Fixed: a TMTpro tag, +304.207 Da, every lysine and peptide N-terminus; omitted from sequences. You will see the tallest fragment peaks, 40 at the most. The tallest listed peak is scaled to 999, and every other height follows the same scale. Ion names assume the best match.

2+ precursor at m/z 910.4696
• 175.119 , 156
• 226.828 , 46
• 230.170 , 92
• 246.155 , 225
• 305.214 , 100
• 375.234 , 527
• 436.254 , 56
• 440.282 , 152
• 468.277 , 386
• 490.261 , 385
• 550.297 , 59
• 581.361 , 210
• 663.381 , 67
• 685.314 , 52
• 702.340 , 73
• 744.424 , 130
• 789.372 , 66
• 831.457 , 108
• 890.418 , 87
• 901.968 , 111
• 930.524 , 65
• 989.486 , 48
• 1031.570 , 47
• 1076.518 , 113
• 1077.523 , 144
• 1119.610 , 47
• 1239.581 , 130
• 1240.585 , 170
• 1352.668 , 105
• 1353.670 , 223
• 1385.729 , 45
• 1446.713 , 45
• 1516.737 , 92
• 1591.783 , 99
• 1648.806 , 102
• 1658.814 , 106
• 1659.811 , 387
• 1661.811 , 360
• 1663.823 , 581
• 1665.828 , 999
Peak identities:
175.12  y1+
305.21  intact tag
375.23  y3+
440.28  a1+
468.28  b1+
490.26  y4+
581.36  b2+
685.31  y6-NH3+
702.34  y6+
744.42  b3+
789.37  y7+
831.46  b4+
890.42  y8+
930.52  b5+
989.49  y9+
1031.57  b6+
1076.52  y10+
1077.52  y10+ 13C
1239.58  y11+
1240.59  y11+ 13C
1352.67  y12+
Ranked matches: {"YLYSVTSPDDSLR": "99%"}
PTMs: only the fixed ones
Precursor mass error: -4.3 ppm
Matched intensity: 47%
Bond coverage: 10 of 12
Precursor neutral mass: 1818.925 Da

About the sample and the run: Enzyme used for proteolysis: trypsin. For these measurements the instrument was Orbitrap Fusion Lumos.